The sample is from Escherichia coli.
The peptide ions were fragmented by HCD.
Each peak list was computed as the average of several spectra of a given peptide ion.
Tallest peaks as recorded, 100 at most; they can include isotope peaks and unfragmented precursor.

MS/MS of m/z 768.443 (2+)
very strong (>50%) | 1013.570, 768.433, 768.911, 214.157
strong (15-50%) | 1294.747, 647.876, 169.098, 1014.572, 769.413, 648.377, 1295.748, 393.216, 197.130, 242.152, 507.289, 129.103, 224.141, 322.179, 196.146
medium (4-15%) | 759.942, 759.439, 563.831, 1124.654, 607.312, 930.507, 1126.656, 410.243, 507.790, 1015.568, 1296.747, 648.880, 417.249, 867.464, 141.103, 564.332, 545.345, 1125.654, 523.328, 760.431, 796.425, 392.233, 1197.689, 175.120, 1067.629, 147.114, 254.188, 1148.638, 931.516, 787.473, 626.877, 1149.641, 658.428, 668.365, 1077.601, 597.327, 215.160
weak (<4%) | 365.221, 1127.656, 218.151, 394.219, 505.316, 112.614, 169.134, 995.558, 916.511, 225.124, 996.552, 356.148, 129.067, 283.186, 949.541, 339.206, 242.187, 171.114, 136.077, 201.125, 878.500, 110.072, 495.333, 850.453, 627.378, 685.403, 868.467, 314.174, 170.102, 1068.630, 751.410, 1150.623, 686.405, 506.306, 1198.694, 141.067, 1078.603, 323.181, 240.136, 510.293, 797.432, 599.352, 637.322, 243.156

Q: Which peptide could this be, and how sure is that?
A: QLPALPEELKAQAK, probability 0.99

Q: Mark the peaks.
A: y9+ 1013.570 | a2+ 214.157 | y12+ 1294.747 | y12++ 647.876 | PA internal 169.098 | y9+ 13C 1014.572 | y12++ 13C 648.377 | y12+ 13C 1295.748 | b4-NH3+ 393.216 | b2+ 242.152 | y9++ 507.289 | y1-H2O+ 129.103 | b2-H2O+ 224.141 | b3-NH3+ 322.179 | precursor-NH3++ 759.942 | precursor-H2O++ 759.439 | y10++ 563.831 | y10+ 1126.656 | b4+ 410.243 | y9++ 13C 507.790 | y9+ 13C2 1015.568 | y12+ 13C2 1296.747 | y12++ 13C2 648.880 | y4+ 417.249 | PA-CO internal 141.103 | y10++ 13C 564.332 | y5+ 545.345 | b5+ 523.328 | precursor-NH3++ 13C 760.431 | b4-H2O+ 392.233 | y11+ 1197.689 | y1+ 147.114 | y7+ 787.473 | y6+ 658.428 | PEELKA internal 668.365 | PEELK internal 597.327 | a2+ 13C 215.160 | y10+ 13C 1127.656 | y2+ 218.151 | b4-NH3+ 13C 394.219 | b5-H2O+ 505.316 | y9-H2O+ 995.558 | y8+ 916.511 | b2-NH3+ 225.124 | y9-H2O+ 13C 996.552 | PEE internal 356.148 | b3+ 339.206 | LK internal 242.187 | y2-NH3+ 201.125 | a5+ 495.333 | PA internal 13C 170.102 | b5-NH3+ 506.306 | y11+ 13C 1198.694 | b3-NH3+ 13C 323.181 | y11++ 599.352 | PALPEE internal 637.322 | b2+ 13C 243.156

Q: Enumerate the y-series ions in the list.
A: y1, y2, y4, y5, y6, y7, y8, y9, y10, y11 and y12.

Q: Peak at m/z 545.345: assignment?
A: The ion at m/z 545.345 is y5+, corresponding to the last 5 residues (KAQAK), charge 1+.